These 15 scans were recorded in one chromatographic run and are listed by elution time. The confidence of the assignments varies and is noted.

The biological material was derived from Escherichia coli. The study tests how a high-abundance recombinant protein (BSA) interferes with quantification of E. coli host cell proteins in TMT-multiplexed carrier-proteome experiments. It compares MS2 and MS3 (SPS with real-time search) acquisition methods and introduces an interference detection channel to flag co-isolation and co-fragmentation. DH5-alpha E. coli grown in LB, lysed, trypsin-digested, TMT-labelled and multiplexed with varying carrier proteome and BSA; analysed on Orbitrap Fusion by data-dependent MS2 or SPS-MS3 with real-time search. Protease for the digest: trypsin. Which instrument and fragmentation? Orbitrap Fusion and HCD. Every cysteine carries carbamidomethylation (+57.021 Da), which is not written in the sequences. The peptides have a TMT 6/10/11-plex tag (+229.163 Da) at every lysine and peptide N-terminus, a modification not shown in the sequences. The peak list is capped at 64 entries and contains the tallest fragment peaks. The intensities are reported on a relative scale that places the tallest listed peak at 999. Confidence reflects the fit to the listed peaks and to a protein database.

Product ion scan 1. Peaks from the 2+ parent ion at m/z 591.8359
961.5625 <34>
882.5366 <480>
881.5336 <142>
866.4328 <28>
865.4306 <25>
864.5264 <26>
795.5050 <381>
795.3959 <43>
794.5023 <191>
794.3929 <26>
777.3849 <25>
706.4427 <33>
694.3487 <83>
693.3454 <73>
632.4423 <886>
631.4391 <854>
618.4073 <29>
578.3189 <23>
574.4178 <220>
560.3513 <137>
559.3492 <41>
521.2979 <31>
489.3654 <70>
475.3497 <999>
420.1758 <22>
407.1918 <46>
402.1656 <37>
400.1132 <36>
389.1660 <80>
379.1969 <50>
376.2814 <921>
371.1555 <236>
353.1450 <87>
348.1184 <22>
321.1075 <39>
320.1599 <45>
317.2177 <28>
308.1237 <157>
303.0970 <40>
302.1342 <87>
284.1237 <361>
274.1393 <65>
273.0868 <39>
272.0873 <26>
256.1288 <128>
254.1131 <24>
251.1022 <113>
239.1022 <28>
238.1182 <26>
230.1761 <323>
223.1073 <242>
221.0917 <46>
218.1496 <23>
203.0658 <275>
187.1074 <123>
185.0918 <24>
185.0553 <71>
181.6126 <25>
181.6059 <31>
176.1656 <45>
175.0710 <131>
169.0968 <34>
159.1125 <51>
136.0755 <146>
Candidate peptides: no confident match

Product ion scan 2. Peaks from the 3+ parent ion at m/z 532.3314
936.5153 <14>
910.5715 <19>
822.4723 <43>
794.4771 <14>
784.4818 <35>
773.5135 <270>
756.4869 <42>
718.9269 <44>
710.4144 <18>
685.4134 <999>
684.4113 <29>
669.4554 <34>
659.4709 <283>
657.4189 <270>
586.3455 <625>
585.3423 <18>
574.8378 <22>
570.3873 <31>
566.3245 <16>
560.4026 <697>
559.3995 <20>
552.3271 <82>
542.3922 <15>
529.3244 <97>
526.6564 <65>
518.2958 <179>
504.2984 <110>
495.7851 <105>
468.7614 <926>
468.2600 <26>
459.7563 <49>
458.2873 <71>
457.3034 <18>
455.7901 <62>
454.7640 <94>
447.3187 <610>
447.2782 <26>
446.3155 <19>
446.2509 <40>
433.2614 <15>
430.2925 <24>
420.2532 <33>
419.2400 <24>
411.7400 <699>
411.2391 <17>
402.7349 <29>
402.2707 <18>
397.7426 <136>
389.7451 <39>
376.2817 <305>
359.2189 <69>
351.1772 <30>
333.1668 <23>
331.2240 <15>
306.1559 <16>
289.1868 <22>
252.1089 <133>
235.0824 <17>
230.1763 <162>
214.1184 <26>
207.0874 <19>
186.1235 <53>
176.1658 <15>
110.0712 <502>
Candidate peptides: none found

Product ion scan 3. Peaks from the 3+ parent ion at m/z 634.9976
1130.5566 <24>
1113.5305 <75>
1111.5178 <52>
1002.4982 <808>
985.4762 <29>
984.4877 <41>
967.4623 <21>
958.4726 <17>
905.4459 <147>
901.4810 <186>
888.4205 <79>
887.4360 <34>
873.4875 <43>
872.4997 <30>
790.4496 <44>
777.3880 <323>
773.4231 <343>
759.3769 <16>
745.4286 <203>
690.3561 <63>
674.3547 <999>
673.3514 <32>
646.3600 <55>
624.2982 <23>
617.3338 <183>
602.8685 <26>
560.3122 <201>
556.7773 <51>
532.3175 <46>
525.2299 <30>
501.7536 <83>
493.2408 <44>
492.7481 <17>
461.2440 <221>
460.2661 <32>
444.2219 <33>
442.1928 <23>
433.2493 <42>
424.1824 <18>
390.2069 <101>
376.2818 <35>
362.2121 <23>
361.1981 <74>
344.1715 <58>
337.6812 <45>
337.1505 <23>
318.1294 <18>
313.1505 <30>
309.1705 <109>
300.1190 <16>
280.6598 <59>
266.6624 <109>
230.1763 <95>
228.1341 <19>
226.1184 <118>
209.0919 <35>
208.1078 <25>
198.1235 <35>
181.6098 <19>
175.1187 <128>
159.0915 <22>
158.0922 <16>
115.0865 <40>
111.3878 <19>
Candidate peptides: no peptide assigned

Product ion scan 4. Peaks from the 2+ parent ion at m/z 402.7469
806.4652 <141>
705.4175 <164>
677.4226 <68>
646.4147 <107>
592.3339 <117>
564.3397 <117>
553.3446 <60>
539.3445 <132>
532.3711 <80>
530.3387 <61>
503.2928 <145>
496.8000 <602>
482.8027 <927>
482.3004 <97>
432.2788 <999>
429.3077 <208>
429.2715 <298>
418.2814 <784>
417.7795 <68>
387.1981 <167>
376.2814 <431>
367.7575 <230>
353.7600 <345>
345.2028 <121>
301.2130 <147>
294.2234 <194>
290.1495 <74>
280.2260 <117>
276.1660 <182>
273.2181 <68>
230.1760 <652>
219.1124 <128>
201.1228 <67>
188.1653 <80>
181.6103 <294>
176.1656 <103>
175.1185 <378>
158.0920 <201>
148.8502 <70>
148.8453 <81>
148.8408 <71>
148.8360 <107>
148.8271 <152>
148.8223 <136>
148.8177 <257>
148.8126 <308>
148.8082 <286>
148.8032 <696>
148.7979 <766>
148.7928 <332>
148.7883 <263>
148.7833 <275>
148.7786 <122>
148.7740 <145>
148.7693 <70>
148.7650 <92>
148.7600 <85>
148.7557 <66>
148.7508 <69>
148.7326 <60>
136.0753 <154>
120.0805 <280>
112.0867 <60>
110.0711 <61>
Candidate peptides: unidentified

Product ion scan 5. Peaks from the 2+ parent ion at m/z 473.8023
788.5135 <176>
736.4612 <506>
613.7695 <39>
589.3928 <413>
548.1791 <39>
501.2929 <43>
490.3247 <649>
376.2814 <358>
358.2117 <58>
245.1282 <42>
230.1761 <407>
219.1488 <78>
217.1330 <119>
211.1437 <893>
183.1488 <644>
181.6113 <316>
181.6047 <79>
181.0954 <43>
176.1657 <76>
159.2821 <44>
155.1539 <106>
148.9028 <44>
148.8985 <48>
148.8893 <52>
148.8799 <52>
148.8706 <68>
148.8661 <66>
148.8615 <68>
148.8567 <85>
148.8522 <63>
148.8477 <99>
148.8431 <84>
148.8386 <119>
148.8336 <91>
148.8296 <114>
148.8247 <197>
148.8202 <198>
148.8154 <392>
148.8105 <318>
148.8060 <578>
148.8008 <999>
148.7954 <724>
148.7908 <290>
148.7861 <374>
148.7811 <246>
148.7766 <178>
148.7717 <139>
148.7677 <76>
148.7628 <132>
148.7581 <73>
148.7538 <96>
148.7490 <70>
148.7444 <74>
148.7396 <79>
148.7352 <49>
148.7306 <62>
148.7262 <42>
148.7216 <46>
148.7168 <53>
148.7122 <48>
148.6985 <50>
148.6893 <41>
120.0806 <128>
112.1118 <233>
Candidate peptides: unknown

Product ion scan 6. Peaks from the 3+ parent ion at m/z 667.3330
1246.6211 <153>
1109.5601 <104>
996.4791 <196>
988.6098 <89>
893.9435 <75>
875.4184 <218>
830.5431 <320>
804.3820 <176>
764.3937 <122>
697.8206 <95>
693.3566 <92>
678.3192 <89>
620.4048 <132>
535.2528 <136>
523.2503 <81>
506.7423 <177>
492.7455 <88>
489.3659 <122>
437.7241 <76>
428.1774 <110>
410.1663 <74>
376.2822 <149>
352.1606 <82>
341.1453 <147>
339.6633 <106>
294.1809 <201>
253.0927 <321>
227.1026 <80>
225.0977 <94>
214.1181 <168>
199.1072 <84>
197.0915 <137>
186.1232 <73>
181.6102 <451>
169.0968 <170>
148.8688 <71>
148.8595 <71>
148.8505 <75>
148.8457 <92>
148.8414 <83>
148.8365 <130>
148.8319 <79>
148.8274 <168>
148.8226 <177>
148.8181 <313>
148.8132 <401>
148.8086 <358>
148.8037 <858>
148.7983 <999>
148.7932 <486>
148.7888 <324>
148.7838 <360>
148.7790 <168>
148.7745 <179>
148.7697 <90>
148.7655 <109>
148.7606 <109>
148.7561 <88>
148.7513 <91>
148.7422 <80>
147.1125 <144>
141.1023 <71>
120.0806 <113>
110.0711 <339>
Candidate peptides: no confident match

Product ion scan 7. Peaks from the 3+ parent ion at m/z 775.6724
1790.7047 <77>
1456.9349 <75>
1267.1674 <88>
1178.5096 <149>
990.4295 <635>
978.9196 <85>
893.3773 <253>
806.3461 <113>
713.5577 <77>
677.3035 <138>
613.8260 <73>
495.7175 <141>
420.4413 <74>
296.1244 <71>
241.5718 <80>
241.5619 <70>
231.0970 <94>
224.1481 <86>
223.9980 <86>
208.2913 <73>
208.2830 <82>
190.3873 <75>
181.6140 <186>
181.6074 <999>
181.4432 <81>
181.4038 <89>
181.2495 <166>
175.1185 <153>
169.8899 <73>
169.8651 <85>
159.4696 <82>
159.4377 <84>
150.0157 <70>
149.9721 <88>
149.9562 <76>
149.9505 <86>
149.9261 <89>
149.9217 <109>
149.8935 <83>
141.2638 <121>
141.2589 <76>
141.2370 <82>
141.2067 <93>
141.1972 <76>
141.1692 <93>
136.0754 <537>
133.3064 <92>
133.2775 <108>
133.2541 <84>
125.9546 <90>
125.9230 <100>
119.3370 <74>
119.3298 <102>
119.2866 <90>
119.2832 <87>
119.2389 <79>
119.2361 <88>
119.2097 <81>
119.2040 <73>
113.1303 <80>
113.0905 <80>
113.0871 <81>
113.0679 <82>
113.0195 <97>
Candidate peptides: none found

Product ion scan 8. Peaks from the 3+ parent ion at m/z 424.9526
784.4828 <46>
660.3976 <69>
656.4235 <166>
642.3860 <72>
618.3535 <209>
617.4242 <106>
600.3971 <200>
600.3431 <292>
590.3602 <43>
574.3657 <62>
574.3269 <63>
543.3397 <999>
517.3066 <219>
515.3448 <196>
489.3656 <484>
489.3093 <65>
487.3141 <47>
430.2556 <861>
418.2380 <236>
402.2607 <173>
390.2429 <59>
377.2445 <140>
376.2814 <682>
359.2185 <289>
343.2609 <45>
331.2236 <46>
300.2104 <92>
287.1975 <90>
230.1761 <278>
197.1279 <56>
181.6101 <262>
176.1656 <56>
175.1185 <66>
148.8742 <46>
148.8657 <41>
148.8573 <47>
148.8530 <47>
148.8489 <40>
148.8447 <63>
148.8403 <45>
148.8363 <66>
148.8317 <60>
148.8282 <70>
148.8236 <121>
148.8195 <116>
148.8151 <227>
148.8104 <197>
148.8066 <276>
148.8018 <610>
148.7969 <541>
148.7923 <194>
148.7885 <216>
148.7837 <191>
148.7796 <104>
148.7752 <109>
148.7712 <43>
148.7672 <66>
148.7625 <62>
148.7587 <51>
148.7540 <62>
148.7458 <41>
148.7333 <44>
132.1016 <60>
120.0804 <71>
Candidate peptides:
* EALLQLK, probability 0.90
What each peak is: a1 (331.22) | b1 (359.22) | y1 (376.28) | a2 (402.26) | b2 (430.26) | y2 (489.37) | a3 (515.34) | b3 (543.34) | y3-NH3 (600.40) | y3 (617.42) | b4 (656.42) | b5 (784.48)

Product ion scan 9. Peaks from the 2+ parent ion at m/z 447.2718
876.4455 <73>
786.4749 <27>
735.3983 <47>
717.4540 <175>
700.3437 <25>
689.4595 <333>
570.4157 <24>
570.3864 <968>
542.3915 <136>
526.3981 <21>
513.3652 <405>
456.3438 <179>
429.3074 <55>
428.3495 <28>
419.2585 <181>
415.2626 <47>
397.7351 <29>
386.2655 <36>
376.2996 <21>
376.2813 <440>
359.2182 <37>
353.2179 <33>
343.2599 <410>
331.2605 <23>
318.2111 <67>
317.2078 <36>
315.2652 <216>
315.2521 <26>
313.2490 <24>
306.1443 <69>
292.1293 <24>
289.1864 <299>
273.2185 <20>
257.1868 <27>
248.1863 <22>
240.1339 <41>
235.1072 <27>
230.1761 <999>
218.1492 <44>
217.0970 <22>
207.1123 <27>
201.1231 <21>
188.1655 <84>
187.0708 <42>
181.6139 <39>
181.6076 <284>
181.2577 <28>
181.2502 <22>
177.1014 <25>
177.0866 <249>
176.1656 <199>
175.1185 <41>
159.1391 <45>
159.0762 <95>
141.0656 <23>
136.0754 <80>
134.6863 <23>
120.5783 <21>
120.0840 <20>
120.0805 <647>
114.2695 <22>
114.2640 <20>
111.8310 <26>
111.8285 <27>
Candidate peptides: no confident match

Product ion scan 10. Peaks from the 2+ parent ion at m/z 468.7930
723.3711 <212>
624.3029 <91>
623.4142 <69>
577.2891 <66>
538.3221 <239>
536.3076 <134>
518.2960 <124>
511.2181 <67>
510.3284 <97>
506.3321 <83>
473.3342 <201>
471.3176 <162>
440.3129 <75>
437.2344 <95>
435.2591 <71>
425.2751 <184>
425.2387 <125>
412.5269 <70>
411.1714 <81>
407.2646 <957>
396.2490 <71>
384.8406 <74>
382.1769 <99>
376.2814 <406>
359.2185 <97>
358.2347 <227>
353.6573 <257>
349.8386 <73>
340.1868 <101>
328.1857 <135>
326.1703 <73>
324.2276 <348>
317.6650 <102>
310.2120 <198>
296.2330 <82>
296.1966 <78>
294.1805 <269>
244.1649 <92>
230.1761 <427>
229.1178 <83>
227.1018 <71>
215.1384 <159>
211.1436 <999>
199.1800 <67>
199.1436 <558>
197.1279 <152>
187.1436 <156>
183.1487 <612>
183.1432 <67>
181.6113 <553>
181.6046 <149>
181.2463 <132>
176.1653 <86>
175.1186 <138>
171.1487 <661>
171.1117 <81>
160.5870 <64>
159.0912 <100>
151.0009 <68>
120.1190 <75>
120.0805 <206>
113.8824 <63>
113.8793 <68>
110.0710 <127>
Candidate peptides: unidentified

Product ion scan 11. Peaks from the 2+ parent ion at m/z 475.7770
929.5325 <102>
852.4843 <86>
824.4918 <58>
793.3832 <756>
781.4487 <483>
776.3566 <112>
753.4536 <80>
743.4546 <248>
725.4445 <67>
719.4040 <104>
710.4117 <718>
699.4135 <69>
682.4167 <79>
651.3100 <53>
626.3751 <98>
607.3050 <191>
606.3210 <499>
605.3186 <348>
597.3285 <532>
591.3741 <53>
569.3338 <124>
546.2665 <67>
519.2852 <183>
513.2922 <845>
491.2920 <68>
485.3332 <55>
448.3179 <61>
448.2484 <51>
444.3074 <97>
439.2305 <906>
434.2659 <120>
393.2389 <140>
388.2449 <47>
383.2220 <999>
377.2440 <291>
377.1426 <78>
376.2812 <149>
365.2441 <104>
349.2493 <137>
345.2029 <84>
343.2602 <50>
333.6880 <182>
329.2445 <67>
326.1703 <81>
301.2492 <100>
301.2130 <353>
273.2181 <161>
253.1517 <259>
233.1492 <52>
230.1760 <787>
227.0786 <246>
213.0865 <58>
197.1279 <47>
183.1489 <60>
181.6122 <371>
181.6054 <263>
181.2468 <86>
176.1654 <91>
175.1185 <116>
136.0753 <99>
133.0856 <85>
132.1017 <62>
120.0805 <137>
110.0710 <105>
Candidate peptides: none found

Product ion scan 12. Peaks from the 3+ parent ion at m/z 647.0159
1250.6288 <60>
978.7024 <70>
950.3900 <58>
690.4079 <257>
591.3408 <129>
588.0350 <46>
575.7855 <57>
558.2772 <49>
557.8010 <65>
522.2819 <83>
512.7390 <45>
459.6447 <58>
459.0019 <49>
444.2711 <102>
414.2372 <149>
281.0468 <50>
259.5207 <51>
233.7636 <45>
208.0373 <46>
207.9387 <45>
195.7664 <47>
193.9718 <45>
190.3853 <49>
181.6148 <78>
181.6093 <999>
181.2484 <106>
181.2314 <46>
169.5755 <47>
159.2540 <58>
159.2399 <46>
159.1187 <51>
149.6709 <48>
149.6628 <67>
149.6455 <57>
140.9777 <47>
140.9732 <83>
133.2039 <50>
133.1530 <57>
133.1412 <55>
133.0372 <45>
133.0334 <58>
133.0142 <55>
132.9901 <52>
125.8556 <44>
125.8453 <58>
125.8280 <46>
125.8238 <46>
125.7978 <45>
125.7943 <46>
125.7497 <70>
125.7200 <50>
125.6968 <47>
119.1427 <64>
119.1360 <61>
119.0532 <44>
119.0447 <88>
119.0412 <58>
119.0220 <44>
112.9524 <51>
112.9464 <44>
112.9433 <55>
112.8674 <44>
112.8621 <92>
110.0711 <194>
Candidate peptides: none found

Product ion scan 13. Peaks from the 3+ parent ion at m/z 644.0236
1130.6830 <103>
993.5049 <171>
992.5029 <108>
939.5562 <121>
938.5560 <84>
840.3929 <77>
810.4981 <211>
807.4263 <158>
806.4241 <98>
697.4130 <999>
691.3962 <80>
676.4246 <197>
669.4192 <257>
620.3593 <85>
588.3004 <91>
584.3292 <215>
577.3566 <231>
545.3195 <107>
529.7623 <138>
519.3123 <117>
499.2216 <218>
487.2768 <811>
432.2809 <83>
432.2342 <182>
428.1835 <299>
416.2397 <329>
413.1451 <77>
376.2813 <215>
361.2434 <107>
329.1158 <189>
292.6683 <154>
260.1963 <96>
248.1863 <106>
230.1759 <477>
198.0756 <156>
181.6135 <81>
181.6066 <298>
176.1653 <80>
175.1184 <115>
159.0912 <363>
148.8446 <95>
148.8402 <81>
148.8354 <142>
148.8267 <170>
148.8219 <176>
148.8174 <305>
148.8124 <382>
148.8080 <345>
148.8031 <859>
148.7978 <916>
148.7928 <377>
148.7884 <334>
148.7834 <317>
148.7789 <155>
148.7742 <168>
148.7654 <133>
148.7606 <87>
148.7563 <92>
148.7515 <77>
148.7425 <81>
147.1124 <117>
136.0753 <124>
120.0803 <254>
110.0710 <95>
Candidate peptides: unassigned

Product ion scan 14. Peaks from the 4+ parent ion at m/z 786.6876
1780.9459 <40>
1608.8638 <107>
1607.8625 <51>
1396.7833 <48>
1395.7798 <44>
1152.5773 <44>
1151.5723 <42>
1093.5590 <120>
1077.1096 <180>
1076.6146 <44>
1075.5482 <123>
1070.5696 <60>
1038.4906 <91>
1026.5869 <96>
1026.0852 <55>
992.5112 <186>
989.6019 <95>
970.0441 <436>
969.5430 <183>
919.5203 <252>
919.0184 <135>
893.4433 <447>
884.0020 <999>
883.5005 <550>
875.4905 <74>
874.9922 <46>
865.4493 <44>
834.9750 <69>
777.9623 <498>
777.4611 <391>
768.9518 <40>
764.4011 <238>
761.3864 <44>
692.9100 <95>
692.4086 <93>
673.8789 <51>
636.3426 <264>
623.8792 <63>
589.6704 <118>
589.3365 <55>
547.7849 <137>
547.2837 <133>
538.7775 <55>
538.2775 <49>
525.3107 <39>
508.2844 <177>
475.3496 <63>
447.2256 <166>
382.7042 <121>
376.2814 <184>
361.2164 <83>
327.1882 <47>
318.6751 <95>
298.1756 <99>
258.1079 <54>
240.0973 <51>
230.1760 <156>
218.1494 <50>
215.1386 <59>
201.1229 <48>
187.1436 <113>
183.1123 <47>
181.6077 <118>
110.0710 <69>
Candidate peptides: no peptide assigned

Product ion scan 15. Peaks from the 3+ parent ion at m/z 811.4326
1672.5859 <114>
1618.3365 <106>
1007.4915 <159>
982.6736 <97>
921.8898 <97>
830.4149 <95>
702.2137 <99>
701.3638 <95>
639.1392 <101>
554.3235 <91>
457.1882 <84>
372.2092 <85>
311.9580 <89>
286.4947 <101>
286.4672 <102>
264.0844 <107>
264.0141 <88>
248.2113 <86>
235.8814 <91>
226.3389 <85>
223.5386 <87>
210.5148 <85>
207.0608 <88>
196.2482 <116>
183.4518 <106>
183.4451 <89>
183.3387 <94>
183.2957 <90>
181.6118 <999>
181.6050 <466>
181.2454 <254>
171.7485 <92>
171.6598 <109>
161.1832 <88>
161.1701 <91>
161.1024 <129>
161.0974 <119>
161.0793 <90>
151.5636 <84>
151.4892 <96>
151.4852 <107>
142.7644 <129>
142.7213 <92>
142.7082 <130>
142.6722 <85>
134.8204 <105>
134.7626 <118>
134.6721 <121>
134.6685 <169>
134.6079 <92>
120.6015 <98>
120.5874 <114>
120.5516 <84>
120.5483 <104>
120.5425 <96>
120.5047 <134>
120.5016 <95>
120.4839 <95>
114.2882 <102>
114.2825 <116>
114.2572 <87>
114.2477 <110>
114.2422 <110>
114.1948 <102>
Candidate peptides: no peptide assigned